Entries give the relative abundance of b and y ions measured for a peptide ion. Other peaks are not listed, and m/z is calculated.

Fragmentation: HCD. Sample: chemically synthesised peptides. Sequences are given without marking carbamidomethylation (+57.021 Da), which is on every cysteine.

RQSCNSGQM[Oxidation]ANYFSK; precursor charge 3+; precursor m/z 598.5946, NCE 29
147.113;0.476 y1
234.145;0.595 y2
285.167;0.214 b2
323.640;0.048 b5++
367.156;0.310 b6++
372.199;0.262 b3
381.213;0.452 y3
395.667;0.286 b7++
438.700;0.095 y7++
459.696;0.143 b8++
502.729;0.095 y8++
531.240;0.048 y9++
532.230;0.428 b4
533.214;0.262 b9++
544.277;0.333 y4
568.732;0.048 b10++
574.756;0.071 y10++
625.754;0.048 b11++
646.273;0.786 b5
658.320;0.476 y5
707.285;0.167 b12++
729.357;1.000 y6
733.305;0.500 b6
755.308;0.048 y13++
790.326;0.548 b7
876.392;0.929 y7
918.385;0.357 b8
1004.451;0.143 y8
1061.472;0.214 y9

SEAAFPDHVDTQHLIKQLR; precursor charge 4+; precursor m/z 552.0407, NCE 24
217.082;0.300 b2
288.119;0.070 b3
359.156;0.020 b4
496.620;0.020 y12+++
567.313;0.280 y14+++
568.849;0.020 y9++
616.336;0.240 y15+++
626.362;0.020 y10++
640.015;0.200 y16+++
657.441;0.020 y5
663.694;1.000 y17+++
675.896;0.020 y11++
706.708;0.020 y18+++
744.426;0.020 y12++
850.466;0.080 y14++

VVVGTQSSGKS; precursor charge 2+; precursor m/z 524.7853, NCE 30
106.050;0.030 y1
199.144;0.710 b2
234.145;0.010 y2
291.166;0.030 y3
298.213;0.060 b3
347.672;0.030 y7++
378.198;0.040 y4
425.717;0.180 y9++
465.230;0.080 y5
475.251;0.030 y10++
593.289;0.040 y6
694.337;0.080 y7
751.358;0.530 y8
850.427;1.000 y9
949.495;0.080 y10

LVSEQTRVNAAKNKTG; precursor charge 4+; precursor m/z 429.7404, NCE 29
177.087;0.080 y2
213.160;0.200 b2
274.164;0.010 y5++
305.182;0.070 y3
309.682;0.030 y6++
345.201;0.030 y7++
402.222;0.030 y8++
419.225;0.110 y4
429.909;0.190 y12+++
471.260;0.030 b13+++
472.923;0.090 y13+++
501.934;1.000 y14+++
529.807;0.070 y10++
534.957;0.220 y15+++
547.320;0.120 y5
580.331;0.350 y11++
618.357;0.070 y6
644.360;0.850 y12++
689.394;0.060 y7
708.881;0.250 y13++
752.397;0.510 y14++
803.437;0.040 y8

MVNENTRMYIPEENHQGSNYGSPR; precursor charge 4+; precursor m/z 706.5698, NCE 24
231.116;0.188 b2
345.159;0.029 b3
416.225;0.029 y4
423.200;0.014 b7++
474.202;0.014 b4
488.721;0.043 b8++
524.566;0.232 y14+++
551.755;0.029 y10++
562.261;0.043 y15+++
570.252;0.087 b9++
608.776;0.029 y11++
620.279;0.014 b15+++
626.794;0.058 b10++
673.298;0.058 y12++
675.321;0.029 b11++
693.331;0.043 y6
737.819;0.043 y13++
746.012;0.014 y19+++
780.363;0.014 y7
784.026;0.072 y20+++
786.345;0.884 y14++
827.040;0.058 y21+++
837.385;0.101 y8
842.887;0.072 y15++
845.393;0.029 b7
861.385;0.014 b14++
865.054;1.000 y22+++
898.077;0.232 y23+++
965.444;0.043 y9
976.434;0.043 b8
1022.454;0.043 b17++
1139.497;0.101 b9
1216.545;0.014 y11
1252.581;0.058 b10

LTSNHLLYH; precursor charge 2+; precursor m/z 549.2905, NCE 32
156.077;1.000 y1
215.139;0.090 b2
319.140;0.170 y2
341.687;0.060 y5++
398.709;0.040 y6++
432.224;0.110 y3
442.225;0.130 y7++
492.749;0.230 y8++
545.308;0.090 y4
553.273;0.130 b5
666.357;0.220 b6
682.367;0.090 y5
779.441;0.100 b7
796.410;0.030 y6
883.442;0.140 y7
942.504;0.080 b8
984.490;0.050 y8